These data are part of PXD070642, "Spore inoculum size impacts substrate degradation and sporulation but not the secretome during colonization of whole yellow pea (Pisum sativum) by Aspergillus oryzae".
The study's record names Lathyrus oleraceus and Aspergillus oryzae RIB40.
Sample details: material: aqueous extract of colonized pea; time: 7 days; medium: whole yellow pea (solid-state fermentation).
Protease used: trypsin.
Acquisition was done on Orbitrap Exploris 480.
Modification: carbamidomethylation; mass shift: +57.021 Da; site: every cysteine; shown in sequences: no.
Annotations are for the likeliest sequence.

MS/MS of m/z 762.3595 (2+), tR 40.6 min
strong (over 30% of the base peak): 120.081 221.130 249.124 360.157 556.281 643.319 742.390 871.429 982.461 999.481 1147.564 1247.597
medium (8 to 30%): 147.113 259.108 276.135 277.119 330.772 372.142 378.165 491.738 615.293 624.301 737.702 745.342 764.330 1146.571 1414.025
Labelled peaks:
  147.11 y(1) +K
  556.28 y(5)
  643.32 y(6) +S
  742.39 y(7) +V
  871.43 y(8) +E
  999.48 y(9) +Q
  1146.57 y(10) +F
  1247.60 y(11) +T
  624.30 y(11)(2+)
  277.12 b(2) +EF
  378.17 b(3) +T
  982.46 y(9)-17
  491.74 y(9)-17(2+)
  615.29 y(11)-18(2+)
  259.11 b(2)-18
  360.16 b(3)-18
  764.33 b(6)-18
  249.12 a(2)
  276.14 int FQ
  120.08 imm(F)
  1147.56 y(10) 13C
Peptide call: EFTFQEVSGHNTK (prob. 99%)
Formula: C67H98N18O23
Mass error: -0.5 ppm
Intensity explained: 87%
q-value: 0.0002
Source protein: DNA, SC003 (AO090003000270, Q2ULU0)
Position in protein: 6-18
Species: Aspergillus oryzae
Neutral mass: 1522.704 Da
Residues the ladder does not order: E1-F2, G9-T12